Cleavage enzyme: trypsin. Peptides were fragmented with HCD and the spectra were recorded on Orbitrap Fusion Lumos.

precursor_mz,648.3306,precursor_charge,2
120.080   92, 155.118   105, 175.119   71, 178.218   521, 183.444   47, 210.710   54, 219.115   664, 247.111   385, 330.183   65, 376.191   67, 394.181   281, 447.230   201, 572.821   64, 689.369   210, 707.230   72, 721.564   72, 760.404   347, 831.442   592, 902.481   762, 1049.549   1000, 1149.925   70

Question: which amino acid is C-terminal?
Residue: arginine (R).

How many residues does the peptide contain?
11 residues long.

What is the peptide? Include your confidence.
M[Oxidation]VFAAAK[GG]ASNR 0.99

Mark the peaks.
120.08: immonium F
175.12: y1+
219.12: a2+
247.11: b2+
330.18: b3-CH4SO+
376.19: y3+
394.18: b3+
447.23: y4+
689.37: y5+
760.40: y6+
831.44: y7+
902.48: y8+
1049.55: y9+